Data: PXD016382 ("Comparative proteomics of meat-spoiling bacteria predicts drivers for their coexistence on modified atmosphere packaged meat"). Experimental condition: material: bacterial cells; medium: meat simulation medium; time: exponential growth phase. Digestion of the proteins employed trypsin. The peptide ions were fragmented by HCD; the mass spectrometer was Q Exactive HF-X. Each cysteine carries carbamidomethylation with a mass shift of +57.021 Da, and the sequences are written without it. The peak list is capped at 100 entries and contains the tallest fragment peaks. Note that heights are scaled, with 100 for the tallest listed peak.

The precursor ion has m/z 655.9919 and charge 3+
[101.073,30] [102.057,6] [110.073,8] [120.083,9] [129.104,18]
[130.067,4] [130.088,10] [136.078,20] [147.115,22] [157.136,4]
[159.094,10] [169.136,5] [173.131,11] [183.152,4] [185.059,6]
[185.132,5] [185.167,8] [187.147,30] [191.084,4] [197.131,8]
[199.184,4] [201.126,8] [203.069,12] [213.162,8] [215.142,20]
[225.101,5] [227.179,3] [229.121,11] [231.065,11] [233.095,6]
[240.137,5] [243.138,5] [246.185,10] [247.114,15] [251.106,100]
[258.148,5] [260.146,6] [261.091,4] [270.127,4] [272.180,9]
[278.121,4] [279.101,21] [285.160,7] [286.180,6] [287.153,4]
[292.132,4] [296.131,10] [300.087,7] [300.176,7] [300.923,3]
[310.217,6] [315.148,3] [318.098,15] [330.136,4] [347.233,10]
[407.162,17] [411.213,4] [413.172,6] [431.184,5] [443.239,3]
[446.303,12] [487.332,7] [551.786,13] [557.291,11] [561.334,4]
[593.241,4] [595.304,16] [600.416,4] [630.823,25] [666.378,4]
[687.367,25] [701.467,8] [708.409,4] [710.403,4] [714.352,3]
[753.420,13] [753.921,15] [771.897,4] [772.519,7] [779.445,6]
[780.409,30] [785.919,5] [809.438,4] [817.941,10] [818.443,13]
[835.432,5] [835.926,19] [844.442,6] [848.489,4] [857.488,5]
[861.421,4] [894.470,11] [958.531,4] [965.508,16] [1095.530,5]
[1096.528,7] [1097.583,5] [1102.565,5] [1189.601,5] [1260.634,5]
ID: DYQWLASHADAFDVTVK
Confidence: 0.99
Other candidates: none close
Mods: none
Theoretical neutral mass: 1964.9268 Da
Bond coverage: 15 of 16
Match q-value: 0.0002
Order not shown by the fragments: D1-Y2
Peak annotations: y1 at 147.115 | y2 at 246.185 | y3 at 347.233 | y4 at 446.303 | y5 at 561.334 | y6 at 708.409 | y7 at 779.445 | y8 at 894.470 | y9 at 965.508 | y10 at 1102.565 | y10 2+ at 551.786 | y11 at 1189.601 | y11 2+ at 595.304 | y12 at 1260.634 | y12 2+ at 630.823 | y13 2+ at 687.367 | y14 2+ at 780.409 | y15 2+ at 844.442 | b2 at 279.101 | b3 at 407.162 | b4 at 593.241 | y1-H2O at 129.104 | y1-NH3 at 130.088 | y4-NH3 2+ at 215.142 | y14-NH3 2+ at 771.897 | y15-H2O 2+ at 835.432 | y15-NH3 2+ at 835.926 | b2-H2O at 261.091 | a2 at 251.106 | internal LA-CO at 157.136 | internal VT-CO at 173.131 | internal LA at 185.132 | internal VT at 201.126 | internal SH at 225.101 | internal WL-CO at 272.180 | internal QW-CO at 287.153 | internal YQ at 292.132 | internal WL at 300.176 | internal QW at 315.148 | imm Q at 101.073 | imm H at 110.073 | imm F at 120.083 | imm Y at 136.078 | imm W at 159.094